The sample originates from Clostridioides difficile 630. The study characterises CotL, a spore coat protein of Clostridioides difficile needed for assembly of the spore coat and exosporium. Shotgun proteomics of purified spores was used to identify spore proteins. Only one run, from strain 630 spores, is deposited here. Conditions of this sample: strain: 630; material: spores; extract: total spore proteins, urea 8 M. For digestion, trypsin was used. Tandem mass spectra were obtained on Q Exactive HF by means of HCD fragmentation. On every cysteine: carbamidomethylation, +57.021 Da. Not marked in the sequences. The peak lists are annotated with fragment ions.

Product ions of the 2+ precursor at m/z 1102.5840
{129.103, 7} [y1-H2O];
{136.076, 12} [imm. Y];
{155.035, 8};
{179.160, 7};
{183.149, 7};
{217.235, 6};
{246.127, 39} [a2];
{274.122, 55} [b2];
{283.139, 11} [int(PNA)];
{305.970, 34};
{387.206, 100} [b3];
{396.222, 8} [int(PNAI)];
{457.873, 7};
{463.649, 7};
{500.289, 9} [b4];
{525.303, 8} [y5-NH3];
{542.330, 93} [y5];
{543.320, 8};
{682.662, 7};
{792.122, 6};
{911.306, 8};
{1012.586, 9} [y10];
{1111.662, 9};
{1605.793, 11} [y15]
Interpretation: CLLLVDTYDVLNSGVPNAIK
Estimated probability: 90%
Modifications: only the fixed ones
Molecular formula: C98H162N24O31S
Calculated mass: 2203.1559 Da
Mass error: -1.1 ppm
Intensity explained: 76%
Cleavages seen: 6 of 19
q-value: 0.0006
Source protein: Nicotinate phosphoribosyltransferase (CD630_35430, Q181E1)
Species: Clostridioides difficile
Precursor neutral mass: 2203.153 Da